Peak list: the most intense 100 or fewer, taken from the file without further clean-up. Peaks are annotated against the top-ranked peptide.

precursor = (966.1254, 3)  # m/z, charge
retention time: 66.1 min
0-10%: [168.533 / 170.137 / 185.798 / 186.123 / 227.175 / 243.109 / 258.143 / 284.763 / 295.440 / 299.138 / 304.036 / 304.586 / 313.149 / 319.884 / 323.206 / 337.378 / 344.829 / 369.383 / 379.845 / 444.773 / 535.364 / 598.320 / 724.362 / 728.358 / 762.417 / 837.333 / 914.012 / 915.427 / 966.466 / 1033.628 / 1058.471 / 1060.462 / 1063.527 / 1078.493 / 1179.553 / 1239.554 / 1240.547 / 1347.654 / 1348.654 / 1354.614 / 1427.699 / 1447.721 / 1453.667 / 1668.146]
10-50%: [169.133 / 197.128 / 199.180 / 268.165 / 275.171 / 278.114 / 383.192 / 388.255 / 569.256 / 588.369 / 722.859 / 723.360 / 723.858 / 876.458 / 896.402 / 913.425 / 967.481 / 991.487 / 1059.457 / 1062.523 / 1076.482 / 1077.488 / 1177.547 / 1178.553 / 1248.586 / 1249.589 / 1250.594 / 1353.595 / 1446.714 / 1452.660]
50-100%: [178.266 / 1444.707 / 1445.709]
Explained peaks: 169.133: internal VP-CO; 170.137: internal VP-CO 13C; 197.128: internal VP; 199.180: a2; 227.175: b2; 243.109: internal NQ; 258.143: y2-NH3; 268.165: internal PVA; 275.171: y2; 278.114: internal YN; 323.206: b3-H2O; 383.192: internal PVAD; 388.255: y3; 569.256: internal PVADAD; 588.369: y5; 598.320: b5; 722.859: y13 2+; 723.360: y13 2+ 13C; 723.858: y13 2+ 13C2; 724.362: y13 2+ 13C3; 762.417: y6; 876.458: y7; 896.402: b8-NH3; 913.425: b8; 991.487: y8; 1058.471: b9-H2O; 1059.457: b9-NH3; 1060.462: b9-NH3 13C; 1062.523: y9; 1063.527: y9 13C; 1076.482: b9; 1077.488: b9 13C; 1078.493: b9 13C2; 1177.547: y10; 1178.553: y10 13C; 1179.553: y10 13C2; 1239.554: b10; 1240.547: b10 13C; 1248.586: y11; 1249.589: y11 13C; 1250.594: y11 13C2; 1347.654: y12; 1348.654: y12 13C; 1353.595: b11; 1444.707: y13; 1445.709: y13 13C; 1446.714: y13 13C2; 1447.721: y13 13C3; 1452.660: b12; 1453.667: b12 13C
Peptide call: LLNQEEGEYYNVPVADADNC[Propionamide]SLLQK
Reliability: fairly confident
Mods: propionamide on C20
Chemical formula: C125H194N32O45S
Error: -1.8 ppm
Matched intensity: 76%
Bond coverage: 17 of 24
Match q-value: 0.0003
Order not shown by the fragments: N3-E5, E6-E8, S21-L22, Q24-K25

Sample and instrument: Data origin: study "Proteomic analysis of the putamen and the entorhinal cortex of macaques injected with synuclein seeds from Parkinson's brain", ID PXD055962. Experimental condition: organism: Papio (baboon). Protease: trypsin. Spectra were recorded on Orbitrap Fusion Lumos using HCD fragmentation.